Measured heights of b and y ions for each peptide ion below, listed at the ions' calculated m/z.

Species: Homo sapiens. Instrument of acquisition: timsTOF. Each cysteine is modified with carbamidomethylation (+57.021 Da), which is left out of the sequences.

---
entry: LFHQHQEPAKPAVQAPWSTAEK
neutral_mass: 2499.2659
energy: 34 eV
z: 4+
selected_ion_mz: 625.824
masses: [276.155, 332.172, 347.193, 396.201, 398.219, 409.706, 445.224, 448.240, 460.722, 509.254, 526.277, 535.272, 544.767, 608.815, 657.341, 663.336, 692.860, 721.352, 742.394, 742.399, 790.925, 791.395, 806.423, 818.404, 855.446, 889.441, 920.437, 1017.490, 1017.500, 1077.548, 1088.527, 1116.568, 1120.564, 1216.622, 1284.658]
heights: [567, 329, 224, 490, 310, 362, 810, 367, 657, 771, 162, 743, 452, 376, 348, 386, 647, 224, 1000, 305, 109, 157, 324, 514, 267, 233, 357, 176, 314, 195, 319, 262, 162, 229, 276]
ann: ["y2", "b5++", "y3", "b6++", "b3", "y7++", "y8++", "y4", "b7++", "y9++", "b4", "y5", "b9++", "b10++", "b11++", "b5", "b12++", "y6", "b13++", "y14++", "y15++", "b6", "b14++", "y7", "y16++", "y8", "b7", "b8", "y9", "b19++", "b9", "y10", "y20++", "b10", "y12"]

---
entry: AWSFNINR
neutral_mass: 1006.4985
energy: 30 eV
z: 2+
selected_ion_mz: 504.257
masses: [258.124, 289.162, 345.156, 402.246, 516.289, 663.357, 750.389, 936.469]
heights: [69, 78, 63, 101, 72, 134, 1000, 72]
ann: ["b2", "y2", "b3", "y3", "y4", "y5", "y6", "y7"]

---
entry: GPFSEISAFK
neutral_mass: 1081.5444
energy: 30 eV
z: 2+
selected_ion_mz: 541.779
masses: [294.181, 302.150, 365.218, 389.182, 452.250, 518.225, 565.334, 694.377, 718.341, 781.409, 789.378, 928.477]
heights: [274, 139, 376, 681, 1000, 391, 522, 297, 297, 985, 365, 914]
ann: ["y2", "b3", "y3", "b4", "y4", "b5", "y5", "y6", "b7", "y7", "b8", "y8"]

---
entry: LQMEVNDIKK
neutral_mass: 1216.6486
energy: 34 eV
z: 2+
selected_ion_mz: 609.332
masses: [242.150, 388.292, 502.233, 503.319, 601.301, 617.362, 715.344, 716.430, 830.371, 845.473, 943.455, 976.513, 1104.572]
heights: [293, 333, 234, 275, 635, 293, 315, 585, 252, 252, 113, 1000, 225]
ann: ["b2", "y3", "b4", "y4", "b5", "y5", "b6", "y6", "b7", "y7", "b8", "y8", "y9"]

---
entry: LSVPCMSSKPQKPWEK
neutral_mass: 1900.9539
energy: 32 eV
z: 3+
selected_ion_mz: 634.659
masses: [276.155, 456.751, 462.235, 559.287, 564.314, 607.830, 673.350, 687.382, 753.366, 801.892, 815.441, 851.426, 862.380, 894.942, 912.494, 1040.589, 1087.527, 1214.653, 1345.693]
heights: [103, 229, 130, 247, 272, 254, 112, 225, 409, 1000, 135, 112, 128, 652, 130, 65, 173, 227, 214]
ann: ["y2", "y7++", "y3", "y4", "y9++", "y10++", "y11++", "y5", "y12++", "y13++", "y6", "y14++", "b8", "y15++", "y7", "y8", "b10", "y10", "y11"]

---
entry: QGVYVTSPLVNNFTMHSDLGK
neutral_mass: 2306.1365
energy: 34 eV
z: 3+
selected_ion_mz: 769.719
masses: [285.156, 317.218, 432.245, 444.716, 448.219, 519.277, 547.287, 575.271, 632.293, 648.335, 656.336, 735.367, 738.369, 786.896, 787.377, 830.412, 880.935, 888.424, 930.470, 945.504, 995.970, 1012.001, 1035.493, 1052.512, 1061.536, 1090.046, 1149.536, 1263.579, 1272.658, 1362.647, 1475.731]
heights: [951, 307, 396, 653, 569, 446, 460, 940, 842, 748, 287, 376, 277, 901, 391, 322, 1000, 163, 431, 386, 465, 574, 208, 257, 579, 267, 307, 307, 307, 129, 183]
ann: ["b3", "y3", "y4", "y8++", "b4", "y5", "b5", "y10++", "y11++", "b6", "y6", "b7", "y13++", "y14++", "y7", "y15++", "y16++", "y8", "y17++", "b9", "b18++", "y18++", "y9", "b19++", "y19++", "y20++", "y10", "y11", "b12", "y12", "y13"]

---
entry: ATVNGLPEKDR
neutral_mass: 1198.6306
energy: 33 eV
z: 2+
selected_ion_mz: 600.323
masses: [272.160, 290.146, 418.241, 443.225, 644.336, 757.420, 814.442, 928.485, 1027.553]
heights: [303, 229, 207, 231, 1000, 237, 355, 358, 201]
ann: ["b3", "y2", "y3", "b5", "y5", "y6", "y7", "y8", "y9"]